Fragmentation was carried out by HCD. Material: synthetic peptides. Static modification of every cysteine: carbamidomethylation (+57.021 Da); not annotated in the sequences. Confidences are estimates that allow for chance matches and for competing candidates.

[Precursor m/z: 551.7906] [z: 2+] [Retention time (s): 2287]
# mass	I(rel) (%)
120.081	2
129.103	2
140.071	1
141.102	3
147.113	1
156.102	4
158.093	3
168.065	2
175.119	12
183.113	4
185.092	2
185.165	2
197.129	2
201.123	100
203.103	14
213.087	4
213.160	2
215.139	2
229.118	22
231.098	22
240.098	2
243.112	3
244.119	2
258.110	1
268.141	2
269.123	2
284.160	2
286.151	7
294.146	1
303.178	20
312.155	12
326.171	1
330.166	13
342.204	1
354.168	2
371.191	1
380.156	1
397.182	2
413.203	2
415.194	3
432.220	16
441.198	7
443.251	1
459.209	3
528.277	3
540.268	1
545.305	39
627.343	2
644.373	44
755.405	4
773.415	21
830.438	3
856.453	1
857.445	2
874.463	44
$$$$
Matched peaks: 175.119 y1, 303.178 y2, 432.220 y3, 545.305 y4, 644.373 y5, 773.415 y6, 874.463 y7, 229.118 b2, 330.166 b3, 459.209 b4, 158.093 y1-NH3, 286.151 y2-NH3, 415.194 y3-NH3, 528.277 y4-NH3, 627.343 y5-NH3, 755.405 y6-H2O, 856.453 y7-H2O, 312.155 b3-H2O, 441.198 b4-H2O, 540.268 b5-H2O, 201.123 a2, 185.165 VL-CO internal, 197.129 IT-H2O internal, 203.103 TE-CO internal, 213.087 TE-H2O internal, 213.160 VL internal, 215.139 IT internal, 231.098 TE internal, 240.098 EQ-H2O internal, 258.110 EQ internal, 342.204 EVL internal, 371.191 LEQ internal, 443.251 ITEV internal
Match: DITEVLEQR (99%)
Elemental formula: C46H79N13O18
Precursor mass error: +0.0 ppm
Intensity explained: 90%
Bond coverage: 7 of 8
Measured neutral mass: 1101.567 Da
Residues whose order the peaks leave open: D1-I2